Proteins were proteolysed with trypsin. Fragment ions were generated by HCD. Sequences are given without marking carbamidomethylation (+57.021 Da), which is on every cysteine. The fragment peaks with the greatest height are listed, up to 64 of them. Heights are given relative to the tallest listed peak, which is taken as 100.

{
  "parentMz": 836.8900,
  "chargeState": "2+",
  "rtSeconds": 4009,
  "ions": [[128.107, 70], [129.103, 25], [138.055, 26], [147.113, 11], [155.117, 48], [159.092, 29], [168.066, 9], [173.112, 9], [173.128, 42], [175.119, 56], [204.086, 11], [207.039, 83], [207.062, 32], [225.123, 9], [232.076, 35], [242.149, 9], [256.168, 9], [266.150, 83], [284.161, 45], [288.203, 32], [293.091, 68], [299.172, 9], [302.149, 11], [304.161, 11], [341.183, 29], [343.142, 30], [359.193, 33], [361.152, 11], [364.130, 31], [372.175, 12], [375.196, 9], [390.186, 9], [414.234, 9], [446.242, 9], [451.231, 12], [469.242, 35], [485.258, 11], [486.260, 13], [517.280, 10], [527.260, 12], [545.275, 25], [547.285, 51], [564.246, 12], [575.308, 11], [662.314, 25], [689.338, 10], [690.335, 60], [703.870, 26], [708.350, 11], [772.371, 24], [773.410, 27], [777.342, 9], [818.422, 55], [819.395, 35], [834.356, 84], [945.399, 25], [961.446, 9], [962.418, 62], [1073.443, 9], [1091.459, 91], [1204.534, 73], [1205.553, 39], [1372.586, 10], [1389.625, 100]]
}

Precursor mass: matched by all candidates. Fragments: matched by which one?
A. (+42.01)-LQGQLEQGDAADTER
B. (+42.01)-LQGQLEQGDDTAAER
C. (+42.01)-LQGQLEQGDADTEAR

Which one? B, (+42.01)-LQGQLEQGDDTAAER. b and y ions matched: 12 for A, 15 for B and 12 for C.

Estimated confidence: near certain
Ion assignments:
y13 1389.625
y10 1091.459
y8 834.356
b2-H2O 266.150
y11 1204.534
a1 128.107
y9 962.418
y1 175.119
y5 547.285
b2 284.161
b4 469.242
b3 341.183
y9-NH3 945.399
y6 662.314
b4-H2O 451.231
y2 304.161
y13-NH3 1372.586
y10-H2O 1073.443
y4 446.242
int GQL 299.172
y3 375.196
int QL 242.149
y7 777.342
a2 256.168